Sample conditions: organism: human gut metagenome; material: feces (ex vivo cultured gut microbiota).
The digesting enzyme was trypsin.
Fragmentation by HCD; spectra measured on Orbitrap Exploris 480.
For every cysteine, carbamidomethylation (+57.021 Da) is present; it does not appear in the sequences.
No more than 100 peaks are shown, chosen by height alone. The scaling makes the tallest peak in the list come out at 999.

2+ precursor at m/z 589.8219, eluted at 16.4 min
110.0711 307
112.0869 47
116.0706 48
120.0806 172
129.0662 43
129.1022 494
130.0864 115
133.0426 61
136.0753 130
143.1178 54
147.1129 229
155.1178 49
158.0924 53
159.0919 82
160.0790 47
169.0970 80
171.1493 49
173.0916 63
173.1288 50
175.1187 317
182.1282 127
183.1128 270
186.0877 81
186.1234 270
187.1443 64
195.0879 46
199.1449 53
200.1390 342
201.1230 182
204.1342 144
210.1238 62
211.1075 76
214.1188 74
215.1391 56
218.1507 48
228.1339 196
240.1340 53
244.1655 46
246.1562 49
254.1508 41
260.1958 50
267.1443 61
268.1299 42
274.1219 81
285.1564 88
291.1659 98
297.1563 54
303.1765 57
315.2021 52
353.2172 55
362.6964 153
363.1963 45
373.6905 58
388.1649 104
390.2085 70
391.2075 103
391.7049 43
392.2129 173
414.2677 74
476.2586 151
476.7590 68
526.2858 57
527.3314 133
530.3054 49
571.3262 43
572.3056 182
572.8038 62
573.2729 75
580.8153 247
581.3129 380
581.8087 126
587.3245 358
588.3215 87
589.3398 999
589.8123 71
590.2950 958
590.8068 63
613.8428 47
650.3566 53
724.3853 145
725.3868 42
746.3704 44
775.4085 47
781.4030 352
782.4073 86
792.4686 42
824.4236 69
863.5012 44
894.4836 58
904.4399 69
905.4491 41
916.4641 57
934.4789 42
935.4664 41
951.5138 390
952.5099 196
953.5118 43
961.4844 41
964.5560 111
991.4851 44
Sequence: QVGLGHGNLGAR, confident, 99%
Precursor error: -2.0 ppm; Bonds covered: 9 of 11; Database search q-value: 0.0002; Order taken from the database: Q1-V2, N8-L9
Labelled peaks: y10 (951.51), precursor-NH3++ (581.31), y6 (587.32), y8 (781.40), a2 (200.14), y1 (175.12), imm H (110.07), precursor-H2O++ (580.82), b2 (228.13), y10 13C (952.51), y7++ (362.70), y10++ (476.26), y7 (724.39), y8++ (391.21), b3 (285.16), y8 13C (782.41), b2-NH3 (211.11), y10++ 13C (476.76), b2-H2O (210.12), b3-H2O (267.14), y9 (894.48), y3 (303.18), b10-NH3 (916.46), y1-NH3 (158.09), y2 (246.16), y5 (530.31), imm R-NH3 (112.09), internal GH (195.09), y7++ 13C (363.20), y10 13C2 (953.51), internal GA (129.07), y7 13C (725.39), b3-NH3 (268.13), y10-NH3 (934.48)